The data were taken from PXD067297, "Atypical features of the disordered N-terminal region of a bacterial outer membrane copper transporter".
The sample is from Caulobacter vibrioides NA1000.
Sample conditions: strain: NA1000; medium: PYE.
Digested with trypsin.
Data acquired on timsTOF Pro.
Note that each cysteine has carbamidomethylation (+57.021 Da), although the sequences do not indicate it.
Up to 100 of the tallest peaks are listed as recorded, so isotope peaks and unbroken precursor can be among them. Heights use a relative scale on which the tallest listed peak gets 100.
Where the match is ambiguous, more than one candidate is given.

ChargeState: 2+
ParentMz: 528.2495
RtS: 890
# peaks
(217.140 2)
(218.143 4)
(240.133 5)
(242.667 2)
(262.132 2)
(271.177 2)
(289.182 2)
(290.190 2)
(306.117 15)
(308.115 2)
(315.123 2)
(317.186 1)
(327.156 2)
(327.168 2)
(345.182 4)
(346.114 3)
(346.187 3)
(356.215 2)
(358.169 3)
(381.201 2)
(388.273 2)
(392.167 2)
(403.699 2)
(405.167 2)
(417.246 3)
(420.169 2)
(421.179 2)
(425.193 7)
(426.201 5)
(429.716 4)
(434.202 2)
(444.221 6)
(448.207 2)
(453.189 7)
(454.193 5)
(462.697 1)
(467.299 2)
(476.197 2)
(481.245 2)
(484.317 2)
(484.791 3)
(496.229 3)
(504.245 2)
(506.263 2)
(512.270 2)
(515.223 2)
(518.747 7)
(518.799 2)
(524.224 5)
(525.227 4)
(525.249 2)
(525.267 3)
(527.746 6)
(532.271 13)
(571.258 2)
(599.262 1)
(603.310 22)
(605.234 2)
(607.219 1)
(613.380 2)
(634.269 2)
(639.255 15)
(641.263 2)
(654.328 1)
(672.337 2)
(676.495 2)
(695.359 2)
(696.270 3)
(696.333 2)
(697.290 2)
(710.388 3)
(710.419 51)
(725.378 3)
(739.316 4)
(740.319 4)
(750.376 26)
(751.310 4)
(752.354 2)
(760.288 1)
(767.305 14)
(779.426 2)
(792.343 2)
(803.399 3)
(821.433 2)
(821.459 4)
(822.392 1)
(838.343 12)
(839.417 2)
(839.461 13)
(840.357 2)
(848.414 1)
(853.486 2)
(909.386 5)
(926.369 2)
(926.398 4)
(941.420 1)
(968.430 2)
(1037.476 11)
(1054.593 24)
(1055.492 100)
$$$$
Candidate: [-17.0265]-QGHFADGAAAK
Probability: 99%
Modified residues: cyclisation to pyroglutamate on the N-terminus; Formula: C46H66N14O15; From protein: Thiol-disulfide isomerase and thioredoxin (CCNA_00220, A0A0H3C425); Species: Caulobacter vibrioides
Assigned peaks: 271.177 y_3-18, 289.182 y_3, 306.117 b_3, 417.246 y_5, 425.193 a_4, 444.221 y_9^2, 453.189 b_4, 496.229 a_5, 524.224 b_5, 525.227 b_5+i, 532.271 y_6, 603.310 y_7, 639.255 b_6, 696.270 b_7, 739.316 a_8, 750.376 y_8, 767.305 b_8, 838.343 b_9, 909.386 b_10, 1055.492 precursor